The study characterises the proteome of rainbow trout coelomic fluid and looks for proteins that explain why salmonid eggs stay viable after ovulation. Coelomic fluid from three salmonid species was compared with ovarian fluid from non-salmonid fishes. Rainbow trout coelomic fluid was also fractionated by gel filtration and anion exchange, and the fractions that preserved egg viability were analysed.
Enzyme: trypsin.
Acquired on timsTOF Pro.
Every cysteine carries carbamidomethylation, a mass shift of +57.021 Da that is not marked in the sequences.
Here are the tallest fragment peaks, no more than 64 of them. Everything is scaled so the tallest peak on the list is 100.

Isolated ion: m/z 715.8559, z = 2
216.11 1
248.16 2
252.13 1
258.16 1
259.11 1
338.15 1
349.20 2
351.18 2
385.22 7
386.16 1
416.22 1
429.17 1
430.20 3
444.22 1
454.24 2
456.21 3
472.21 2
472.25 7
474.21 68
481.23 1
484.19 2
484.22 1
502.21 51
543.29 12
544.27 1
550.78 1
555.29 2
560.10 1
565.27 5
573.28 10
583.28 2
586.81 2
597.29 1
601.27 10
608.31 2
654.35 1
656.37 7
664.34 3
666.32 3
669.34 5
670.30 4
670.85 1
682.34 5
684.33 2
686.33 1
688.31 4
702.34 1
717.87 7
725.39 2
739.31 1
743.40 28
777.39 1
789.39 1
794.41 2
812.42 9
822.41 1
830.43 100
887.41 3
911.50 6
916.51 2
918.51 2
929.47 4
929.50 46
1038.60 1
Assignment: [-17.0265]-QFGWVSSLASHTK
Confidence: 0.99
Next best: none in contention
Precursor mass error: -1.2 ppm; Explained intensity: 82%; Bond coverage: 9 of 12; Order not fixed by the main ion series: Q1-F2, G3-W4, T12-K13
What each peak is:
248.16 y2
259.11 b2
385.22 y3
430.20 GWVS internal
454.24 y4-H2O
472.25 y4
474.21 a4
484.19 b4-H2O
502.21 b4
543.29 y5
573.28 a5
586.81 y11(2+)
601.27 b5
656.37 y6
670.30 b6-H2O
688.31 b6
725.39 y7-H2O
743.40 y7
812.42 y8-H2O
830.43 y8
911.50 y9-H2O
929.50 y9